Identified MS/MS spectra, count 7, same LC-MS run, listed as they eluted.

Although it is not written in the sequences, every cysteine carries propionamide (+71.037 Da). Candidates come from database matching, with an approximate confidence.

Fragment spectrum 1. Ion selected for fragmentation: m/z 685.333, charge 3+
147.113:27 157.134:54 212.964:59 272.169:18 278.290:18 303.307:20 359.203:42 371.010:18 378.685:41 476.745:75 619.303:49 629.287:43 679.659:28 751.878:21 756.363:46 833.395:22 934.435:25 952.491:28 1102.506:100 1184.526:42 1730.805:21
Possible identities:
  REEVDLTGSDPVHANTGEK [90%]
PTMs: none; Molecular formula: C84H136N26O34; Species: Bos taurus; Residues whose order the peaks leave open: R1-D5, L6-D10, P11-V12, A14-E18
Ion assignments: y1+ 147.113; y7++ 378.685; y9++ 476.745; y6+ 619.303; b5+ 629.287; prec-NH3+++ 679.659; y7+ 756.363; y9+ 952.491; b10+ 1102.506

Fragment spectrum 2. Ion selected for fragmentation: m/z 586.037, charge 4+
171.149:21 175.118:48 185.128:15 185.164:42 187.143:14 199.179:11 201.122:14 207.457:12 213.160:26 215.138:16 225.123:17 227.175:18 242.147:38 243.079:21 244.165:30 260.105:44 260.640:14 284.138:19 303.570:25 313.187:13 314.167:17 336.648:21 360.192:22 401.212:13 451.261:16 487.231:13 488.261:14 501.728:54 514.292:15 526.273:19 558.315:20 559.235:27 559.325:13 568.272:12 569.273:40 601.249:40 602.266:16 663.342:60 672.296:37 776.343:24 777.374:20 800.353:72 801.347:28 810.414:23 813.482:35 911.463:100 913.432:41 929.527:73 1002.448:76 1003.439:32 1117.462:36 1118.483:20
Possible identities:
  AREDEAQLLVVDPETDEHFK [90%]
PTMs: none; Molecular formula: C101H157N27O37; Residues whose order the peaks leave open: R2-E5, L9-V11, P13-E14, T15-K20
Ion assignments: int AQL 313.187; int VVD 314.167; b6++ 336.648; y8++ 501.728; y9++ 559.235; y19++++ 568.272; b5+ 601.249; b6+ 672.296; y6+ 776.343; b7+ 800.353; b8+ 913.432; y8+ 1002.448; y9+ 1117.462

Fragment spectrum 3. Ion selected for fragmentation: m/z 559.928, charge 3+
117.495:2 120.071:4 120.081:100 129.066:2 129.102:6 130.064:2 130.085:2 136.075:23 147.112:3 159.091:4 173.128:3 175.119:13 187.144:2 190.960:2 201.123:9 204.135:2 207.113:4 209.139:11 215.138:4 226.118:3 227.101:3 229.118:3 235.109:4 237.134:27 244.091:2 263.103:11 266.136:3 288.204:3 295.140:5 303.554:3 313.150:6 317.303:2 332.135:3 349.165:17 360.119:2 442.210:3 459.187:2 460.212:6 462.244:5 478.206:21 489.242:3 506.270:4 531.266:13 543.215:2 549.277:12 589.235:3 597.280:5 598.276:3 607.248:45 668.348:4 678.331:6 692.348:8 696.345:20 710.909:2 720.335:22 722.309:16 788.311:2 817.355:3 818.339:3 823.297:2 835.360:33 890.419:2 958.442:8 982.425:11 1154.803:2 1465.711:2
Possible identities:
  HVPGASFFDIEECR [99%]
PTMs: only the fixed ones; Molecular formula: C74H108N20O23S; Species: Bos taurus; Residues whose order the peaks leave open: H1-V2, P3-A5
Ion assignments: imm F 120.081; int GA 129.066; y1+ 175.119; int DI-CO 201.123; int SF-CO 207.113; a2+ 209.139; int PGA 226.118; int DI 229.118; int SF 235.109; b2+ 237.134; int FD 263.103; b6-H2O++ 266.136; int PGAS 313.150; y2-NH3+ 332.135; y2+ 349.165; b5+ 462.244; y3+ 478.206; b6-H2O+ 531.266; b6+ 549.277; y4-H2O+ 589.235; y4+ 607.248; a7+ 668.348; b7-H2O+ 678.331; b7+ 696.345; y5+ 720.335; y6-H2O+ 817.355; y6-NH3+ 818.339; y6+ 835.360; b9+ 958.442; y7+ 982.425

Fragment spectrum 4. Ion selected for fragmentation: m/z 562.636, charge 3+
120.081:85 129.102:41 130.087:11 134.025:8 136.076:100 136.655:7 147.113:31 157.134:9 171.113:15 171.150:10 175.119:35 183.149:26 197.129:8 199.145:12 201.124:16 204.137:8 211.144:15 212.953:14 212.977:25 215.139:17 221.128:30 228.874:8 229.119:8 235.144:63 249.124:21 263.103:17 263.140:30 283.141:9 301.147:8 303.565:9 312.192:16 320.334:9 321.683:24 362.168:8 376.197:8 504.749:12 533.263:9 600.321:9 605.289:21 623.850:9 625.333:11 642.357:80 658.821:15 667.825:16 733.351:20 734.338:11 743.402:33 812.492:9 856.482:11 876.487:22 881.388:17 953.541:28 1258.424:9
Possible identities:
  FDVATQAPLTPEQLR [90%]
PTMs: none; Molecular formula: C75H120N20O24; Species: Bos taurus; Residues whose order the peaks leave open: F1-D2, A4-A7, P11-L14
Ion assignments: imm F 120.081; y1+ 175.119; b2+ 263.103; int PLT 312.192; y5++ 321.683; b3+ 362.168; y5-NH3+ 625.333; y5+ 642.357; b7+ 733.351; y6+ 743.402; y7+ 856.482; y8+ 953.541

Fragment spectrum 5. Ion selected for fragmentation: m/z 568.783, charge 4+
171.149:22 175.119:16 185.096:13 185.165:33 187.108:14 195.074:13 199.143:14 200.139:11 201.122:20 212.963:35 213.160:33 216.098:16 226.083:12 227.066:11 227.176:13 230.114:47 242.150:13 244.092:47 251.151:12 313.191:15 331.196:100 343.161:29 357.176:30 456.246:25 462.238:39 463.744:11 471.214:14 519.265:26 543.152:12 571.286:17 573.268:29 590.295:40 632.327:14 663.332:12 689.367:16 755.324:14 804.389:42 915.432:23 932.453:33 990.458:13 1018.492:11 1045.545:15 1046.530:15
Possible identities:
  VLENNSDLDQVLQDVQMPSK [90%]
PTMs: none; Molecular formula: C95H158N26O36S; Species: Bos taurus; Residues whose order the peaks leave open: V1-L2, E3-N4, N5-V11, P18-K20
Ion assignments: a2+ 185.165; b2+ 213.160; int EN-CO 216.098; int EN-H2O 226.083; int LQ 242.150; int EN 244.092; y3-H2O+ 313.191; y3+ 331.196; int DQV 343.161; int LEN 357.176; b4+ 456.246; y4+ 462.238; y5-NH3+ 573.268; y5+ 590.295; y6+ 689.367; b7-NH3+ 755.324; y7+ 804.389; y8-NH3+ 915.432; y8+ 932.453; y9+ 1045.545

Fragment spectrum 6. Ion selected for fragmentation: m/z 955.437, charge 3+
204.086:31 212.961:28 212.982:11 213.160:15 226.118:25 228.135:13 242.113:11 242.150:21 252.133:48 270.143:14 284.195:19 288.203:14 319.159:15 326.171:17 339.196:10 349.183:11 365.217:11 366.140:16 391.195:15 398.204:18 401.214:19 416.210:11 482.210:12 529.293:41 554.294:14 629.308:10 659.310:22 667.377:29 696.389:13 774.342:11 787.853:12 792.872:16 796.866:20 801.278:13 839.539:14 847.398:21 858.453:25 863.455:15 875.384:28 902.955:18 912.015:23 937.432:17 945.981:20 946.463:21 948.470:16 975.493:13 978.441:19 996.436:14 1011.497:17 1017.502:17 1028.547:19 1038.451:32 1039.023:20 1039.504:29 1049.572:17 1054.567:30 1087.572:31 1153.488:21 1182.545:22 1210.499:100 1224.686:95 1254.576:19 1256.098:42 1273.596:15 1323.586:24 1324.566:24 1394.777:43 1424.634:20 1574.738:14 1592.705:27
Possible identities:
  AFTSQASATMYLPATIGDYTDFYSSR [90%]
PTMs: none; Molecular formula: C128H186N30O43S; Species: Bos taurus; Residues whose order the peaks leave open: A1-M10, Y11-L12, P13-A14, F22-Y23, S24-R26
Ion assignments: int PAT-H2O 252.133; int PAT 270.143; y3+ 349.183; y5+ 659.310; y6+ 774.342; y14-H2O++ 787.853; y14++ 796.866; b9-H2O+ 847.398; y7+ 875.384; b10-H2O+ 978.441; b10+ 996.436; y8+ 1038.451; y9+ 1153.488; y10+ 1210.499; b12-H2O+ 1254.576; y11+ 1323.586; y12+ 1424.634; y14+ 1592.705

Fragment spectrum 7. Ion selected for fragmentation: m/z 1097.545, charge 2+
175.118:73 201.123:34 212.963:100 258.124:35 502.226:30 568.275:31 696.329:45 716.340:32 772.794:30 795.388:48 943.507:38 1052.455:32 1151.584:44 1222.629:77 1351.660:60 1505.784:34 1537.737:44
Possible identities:
  AWITNAWEASAVVVFASTDR [90%]
PTMs: none; Molecular formula: C100H148N26O30; Species: Bos taurus; Residues whose order the peaks leave open: A1-W2, I3-A6, S10-V13, F15-D19
Ion assignments: y1+ 175.118; b2+ 258.124; b5-H2O+ 568.275; y6+ 696.329; y7+ 795.388; y11+ 1151.584; y12+ 1222.629; y13+ 1351.660; y14+ 1537.737

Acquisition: The sample analysed here came from Bos taurus. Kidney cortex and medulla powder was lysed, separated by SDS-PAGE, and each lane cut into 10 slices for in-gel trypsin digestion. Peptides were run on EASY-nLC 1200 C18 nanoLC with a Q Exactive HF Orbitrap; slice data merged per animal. Sample conditions: strain: German Holstein; material: kidney cortex and medulla; medium: total mixed ration, 15% crude protein. The enzyme used for digestion was trypsin. MS instrument: Q Exactive HF.